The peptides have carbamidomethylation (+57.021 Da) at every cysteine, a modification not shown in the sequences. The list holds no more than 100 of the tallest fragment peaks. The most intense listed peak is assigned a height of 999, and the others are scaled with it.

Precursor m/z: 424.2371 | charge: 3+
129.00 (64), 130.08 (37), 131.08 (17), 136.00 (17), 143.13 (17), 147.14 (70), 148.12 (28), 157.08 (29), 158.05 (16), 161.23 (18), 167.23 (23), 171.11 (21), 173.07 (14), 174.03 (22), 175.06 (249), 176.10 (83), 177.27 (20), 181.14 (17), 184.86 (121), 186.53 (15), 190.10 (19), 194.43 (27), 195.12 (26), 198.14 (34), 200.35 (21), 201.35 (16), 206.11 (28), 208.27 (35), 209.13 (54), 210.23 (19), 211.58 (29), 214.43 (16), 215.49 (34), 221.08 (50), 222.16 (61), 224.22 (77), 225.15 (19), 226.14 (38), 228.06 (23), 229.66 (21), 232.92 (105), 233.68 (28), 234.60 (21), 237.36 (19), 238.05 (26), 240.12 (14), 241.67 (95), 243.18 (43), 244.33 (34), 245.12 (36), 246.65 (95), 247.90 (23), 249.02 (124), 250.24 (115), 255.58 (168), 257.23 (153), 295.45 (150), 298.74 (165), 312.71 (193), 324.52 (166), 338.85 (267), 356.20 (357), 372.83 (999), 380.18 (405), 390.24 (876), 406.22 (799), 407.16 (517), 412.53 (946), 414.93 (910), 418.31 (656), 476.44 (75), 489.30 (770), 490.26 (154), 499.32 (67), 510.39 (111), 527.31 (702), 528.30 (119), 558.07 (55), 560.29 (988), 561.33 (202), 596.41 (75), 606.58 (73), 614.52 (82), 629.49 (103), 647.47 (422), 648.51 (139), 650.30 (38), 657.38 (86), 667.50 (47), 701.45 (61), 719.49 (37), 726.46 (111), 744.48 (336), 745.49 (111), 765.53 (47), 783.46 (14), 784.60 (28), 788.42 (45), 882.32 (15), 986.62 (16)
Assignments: 175.06: y1 +R, 390.24: y3 +SQ, 489.30: y4 +V, 245.12: y4²⁺, 560.29: y5 +A, 647.47: y6 +S, 324.52: y6²⁺, 744.48: y7 +P, 372.83: y7²⁺, 527.31: b4, 312.71: b5²⁺ +P, 356.20: b6²⁺ +S, 157.08: y1-H2O, 726.46: y7-H2O, 510.39: b4-NH3, 257.23: a2, 418.31: parent-H2O³⁺, 490.26: y4 iso1, 528.30: b4 iso1, 561.33: y5 iso1, 648.51: y6 iso1, 745.49: y7 iso1
Assignment: RKNQPSAVSQR, very high, 99%
Molecular formula: C51H91N21O17
Monoisotopic mass: 1269.6902 Da
Share of listed intensity explained: 52%
Bond coverage: 6 of 10
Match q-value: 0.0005
Organism: Staphylococcus aureus
Precursor neutral mass: 1269.689 Da
Stretches of unproven order: R1-Q4, S9-Q10

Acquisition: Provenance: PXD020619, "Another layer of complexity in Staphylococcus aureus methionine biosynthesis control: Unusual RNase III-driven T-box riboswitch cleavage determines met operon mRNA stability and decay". The sample is from Staphylococcus aureus subsp. aureus str. Newman. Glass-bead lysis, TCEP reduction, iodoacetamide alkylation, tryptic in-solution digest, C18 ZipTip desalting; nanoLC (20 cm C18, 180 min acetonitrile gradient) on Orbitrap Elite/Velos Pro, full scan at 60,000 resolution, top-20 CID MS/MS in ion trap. Experimental condition: strain: Newman; material: cells; medium: chemically defined medium without methionine; treatment: methionine addition after methionine deprivation; dose: 10 mM methionine. Digestion enzyme: trypsin. The fragment scans are low resolution (about ±0.5 m/z).